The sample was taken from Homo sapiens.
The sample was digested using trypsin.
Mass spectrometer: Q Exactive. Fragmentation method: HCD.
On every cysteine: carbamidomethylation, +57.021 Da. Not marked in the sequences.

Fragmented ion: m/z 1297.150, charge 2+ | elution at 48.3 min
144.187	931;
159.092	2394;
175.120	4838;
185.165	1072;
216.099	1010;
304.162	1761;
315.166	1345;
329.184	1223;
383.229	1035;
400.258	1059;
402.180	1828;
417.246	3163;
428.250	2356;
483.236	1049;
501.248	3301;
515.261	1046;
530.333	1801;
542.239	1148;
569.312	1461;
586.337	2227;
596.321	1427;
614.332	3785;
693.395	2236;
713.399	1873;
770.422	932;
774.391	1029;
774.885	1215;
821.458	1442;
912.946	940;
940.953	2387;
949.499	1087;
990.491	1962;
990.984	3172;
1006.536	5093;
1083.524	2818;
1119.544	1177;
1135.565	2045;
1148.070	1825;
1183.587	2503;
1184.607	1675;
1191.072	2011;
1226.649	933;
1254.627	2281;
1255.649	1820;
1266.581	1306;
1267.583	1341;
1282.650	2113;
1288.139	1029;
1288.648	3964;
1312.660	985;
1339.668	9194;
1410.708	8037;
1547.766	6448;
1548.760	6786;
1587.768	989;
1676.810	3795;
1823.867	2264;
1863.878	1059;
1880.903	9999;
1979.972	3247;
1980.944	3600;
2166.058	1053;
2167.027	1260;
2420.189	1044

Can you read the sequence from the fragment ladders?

Precursor: m/z 1297.150; charge: 2+; neutral mass: 2592.285 Da.

y series, C-terminal residue first, counted from water plus a proton (19.018):
y1 175.120: +156.102 = R
y2 304.162: +129.042 = E
y3 417.246: +113.084 = L/I
y4 530.333: +113.087 = L/I
y5 693.395: +163.062 = Y
y6 821.458: +128.063 = Q
y7 949.499: +128.041 = Q
y8 1006.536: +57.037 = G
y9 1135.565: +129.029 = perhaps E
y10 1282.650: +147.085 = F
y11 1339.668: +57.018 = G
y12 1410.708: +71.040 = A
y13 1547.766: +137.058 = H
y14 1676.810: +129.044 = E
y15 1823.867: +147.057 = F
y16 1880.903: +57.036 = G
y17 1979.972: +99.069 = V
y18 2166.058: +186.086 = W
Remainder from the last y ion to MH+: 427.23 = residues not identified by this step

b ions, from the N-terminus, starting at a proton (1.007):
b(n) 428.250: +427.243 = residues not identified by this step
b(n) 614.332: +186.082 = W
b(n) 713.399: +99.067 = V
b(n) 770.422: +57.023 = G
b(n) 1183.587: +413.165 = residues not identified by this step
b(n) 1254.627: +71.040 = A
b(n) 1587.768: +333.141 = a gap that may be F + W (this step gives no order)

Result: [427.243 Da]WVGFEHAGF[129.029 Da]GQQYLLER, incomplete where a mass is shown. Any L could be I.

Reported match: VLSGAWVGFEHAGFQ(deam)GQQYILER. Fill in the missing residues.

VLSGA weighs 427.243, for the gap of 427.243.
Q(deam) weighs 129.043, for the gap of 129.029.
Peptide mass: 2592.276 Da (calculated).

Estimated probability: 99%
Interpreted peaks: 175.12 y1 | 304.16 y2 | 417.25 y3 | 530.33 y4 | 693.40 y5 | 821.46 y6 | 949.50 y7 | 1006.54 y8 | 1135.57 y9 | 1282.65 y10 | 1339.67 y11 | 1410.71 y12 | 1547.77 y13 | 774.39 y13^2 | 1676.81 y14 | 1823.87 y15 | 1880.90 y16 | 940.95 y16^2 | 1979.97 y17 | 990.49 y17^2 | 2166.06 y18 | 1083.52 y18^2 | 1191.07 y21^2 | 428.25 b5 | 614.33 b6 | 713.40 b7 | 770.42 b8 | 1183.59 b11 | 1254.63 b12 | 1587.77 b15 | 1863.88 y16-NH3 | 596.32 b6-H2O | 185.17 a2 | 400.26 a5 | 586.34 a6 | 1288.14 precursor-H2O^2 | 1288.65 precursor-NH3^2 | 216.10 SGA internal | 329.18 LSGA internal | 402.18 SGAW internal | 159.09 imm. W | 990.98 y17^2 isotope | 1548.76 y13 isotope